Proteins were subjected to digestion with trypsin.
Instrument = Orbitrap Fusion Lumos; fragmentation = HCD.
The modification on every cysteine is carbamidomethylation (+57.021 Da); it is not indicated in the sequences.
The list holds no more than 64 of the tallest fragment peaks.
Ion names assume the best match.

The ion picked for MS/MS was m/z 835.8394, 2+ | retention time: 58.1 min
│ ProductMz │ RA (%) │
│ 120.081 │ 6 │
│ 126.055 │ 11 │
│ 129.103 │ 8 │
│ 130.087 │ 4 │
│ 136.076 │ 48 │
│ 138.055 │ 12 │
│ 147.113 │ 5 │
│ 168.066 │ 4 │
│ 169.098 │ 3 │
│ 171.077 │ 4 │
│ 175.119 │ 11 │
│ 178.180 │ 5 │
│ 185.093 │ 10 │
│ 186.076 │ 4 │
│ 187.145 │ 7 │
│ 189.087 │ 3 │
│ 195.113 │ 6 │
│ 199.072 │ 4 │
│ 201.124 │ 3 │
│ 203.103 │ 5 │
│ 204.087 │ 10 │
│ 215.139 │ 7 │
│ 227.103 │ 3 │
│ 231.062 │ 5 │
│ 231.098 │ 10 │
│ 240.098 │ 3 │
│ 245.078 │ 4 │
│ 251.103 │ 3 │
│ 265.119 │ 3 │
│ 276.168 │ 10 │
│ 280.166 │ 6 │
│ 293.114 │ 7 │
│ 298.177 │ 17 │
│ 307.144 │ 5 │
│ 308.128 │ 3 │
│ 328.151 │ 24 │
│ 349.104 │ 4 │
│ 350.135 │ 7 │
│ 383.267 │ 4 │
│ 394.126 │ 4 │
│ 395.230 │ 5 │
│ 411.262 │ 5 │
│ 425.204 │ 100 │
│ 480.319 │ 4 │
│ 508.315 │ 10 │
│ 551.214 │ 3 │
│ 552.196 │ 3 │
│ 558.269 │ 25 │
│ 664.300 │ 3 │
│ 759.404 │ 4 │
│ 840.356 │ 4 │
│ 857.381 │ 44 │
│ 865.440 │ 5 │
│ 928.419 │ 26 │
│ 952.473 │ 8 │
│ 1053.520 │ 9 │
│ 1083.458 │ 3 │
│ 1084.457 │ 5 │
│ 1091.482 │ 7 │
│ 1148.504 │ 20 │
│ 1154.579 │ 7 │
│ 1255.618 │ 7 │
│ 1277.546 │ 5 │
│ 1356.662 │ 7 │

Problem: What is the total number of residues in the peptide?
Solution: Its length is 14 residues.

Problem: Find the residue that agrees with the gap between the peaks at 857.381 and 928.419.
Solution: The gap equals 71.038 and corresponds to alanine (A), which has a residue mass of 71.037.

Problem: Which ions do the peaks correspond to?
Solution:
136.08 Y immonium
175.12 y1
231.06 b2
350.14 int. YEG
394.13 b3
558.27 y4
840.36 y7-NH3
857.38 y7
928.42 y8
1091.48 y9
1148.50 y10
1277.55 y11

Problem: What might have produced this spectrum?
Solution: DN(deam)YEGYAPSDGYYR
Match probability: 98%

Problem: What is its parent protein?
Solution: Synaptic vesicle glycoprotein 2B (Sv2b, Q8BG39, Mus musculus), residues 8 to 21 (other genes whose proteins hold it: 1).

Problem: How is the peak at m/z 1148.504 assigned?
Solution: m/z 1148.504 is y10: the last 10 residues (GYAPSDGYYR), charge 1+.

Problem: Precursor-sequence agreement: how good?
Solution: Calculated m/z 835.8339 implies an error of +6.6 ppm.